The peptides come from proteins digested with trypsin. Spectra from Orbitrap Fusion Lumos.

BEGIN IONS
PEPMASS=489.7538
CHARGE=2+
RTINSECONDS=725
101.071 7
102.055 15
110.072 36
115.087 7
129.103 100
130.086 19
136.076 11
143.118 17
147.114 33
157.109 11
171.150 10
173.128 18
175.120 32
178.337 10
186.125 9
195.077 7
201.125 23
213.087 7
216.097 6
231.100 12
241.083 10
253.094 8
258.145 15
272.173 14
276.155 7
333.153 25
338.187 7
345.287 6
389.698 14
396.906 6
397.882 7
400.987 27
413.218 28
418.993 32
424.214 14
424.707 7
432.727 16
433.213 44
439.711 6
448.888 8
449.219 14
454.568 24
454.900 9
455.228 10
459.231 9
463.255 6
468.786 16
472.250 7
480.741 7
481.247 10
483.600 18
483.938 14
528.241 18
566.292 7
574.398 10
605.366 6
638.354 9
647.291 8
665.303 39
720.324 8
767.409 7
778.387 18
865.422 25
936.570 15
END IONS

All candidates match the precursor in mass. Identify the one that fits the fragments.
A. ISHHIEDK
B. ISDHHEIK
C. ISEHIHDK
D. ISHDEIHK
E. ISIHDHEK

E.

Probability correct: 99%
Peak labels:
y1 +K 147.114
y2 +E 276.155
y3 +H 413.218
y4 +D 528.241
y5 +H 665.303
y5(2+) 333.153
y6 +I 778.387
y6(2+) 389.698
y7 +S 865.422
y7(2+) 433.213
b2 +IS 201.125
b5 +IHD 566.292
y1-H2O 129.103
y1-NH3 130.086
y2-H2O 258.145
y5-H2O 647.291
y7-H2O(2+) 424.214
a2 173.128
p-NH3(2+) 481.247
int HD 253.094
immonium E 102.055
immonium H 110.072